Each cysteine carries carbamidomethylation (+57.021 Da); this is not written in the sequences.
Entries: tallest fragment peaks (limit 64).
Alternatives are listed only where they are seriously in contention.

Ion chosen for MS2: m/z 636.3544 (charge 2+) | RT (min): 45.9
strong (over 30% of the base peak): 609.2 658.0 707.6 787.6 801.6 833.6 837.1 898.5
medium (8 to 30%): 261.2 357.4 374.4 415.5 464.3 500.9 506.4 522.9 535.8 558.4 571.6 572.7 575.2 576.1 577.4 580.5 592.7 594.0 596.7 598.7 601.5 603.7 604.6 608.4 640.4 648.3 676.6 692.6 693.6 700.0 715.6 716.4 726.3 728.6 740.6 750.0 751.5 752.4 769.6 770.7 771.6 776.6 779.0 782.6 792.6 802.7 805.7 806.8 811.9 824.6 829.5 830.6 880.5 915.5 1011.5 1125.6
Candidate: IM(ox)IPQKTSPLQ - 0.99
Molecular formula: C56H98N14O17S
Theoretical neutral mass: 1270.6955 Da
Intensity explained: 24%
Measured neutral mass: 1270.694 Da
Order not shown by the fragments: I1-M2, Q5-S8, P9-L10
Assigned peaks: 898.5 is y8+, 801.6 is y7+, 915.5 is b8+, 261.2 is b2+, 374.4 is b3+, 1011.5 is y9+, 1125.6 is b10+, 506.4 is y9++, 357.4 is y3+, 880.5 is y8-H2O+, 802.7 is y7+ iso1

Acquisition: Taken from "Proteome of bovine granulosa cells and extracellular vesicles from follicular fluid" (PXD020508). Biological source: Bos taurus. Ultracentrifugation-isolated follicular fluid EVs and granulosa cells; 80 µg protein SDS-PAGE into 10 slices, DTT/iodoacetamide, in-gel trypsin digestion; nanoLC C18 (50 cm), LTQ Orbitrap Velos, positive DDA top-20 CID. The sample: material: granulosa cells; setting: small antral follicles 3-6 mm; extract: SDS-PAGE 10 bands, in-gel trypsin digest. Protein digestion was performed with trypsin. Analysis was carried out on LTQ Orbitrap Velos. Fragments were measured at unit resolution, so match them within 0.5 m/z.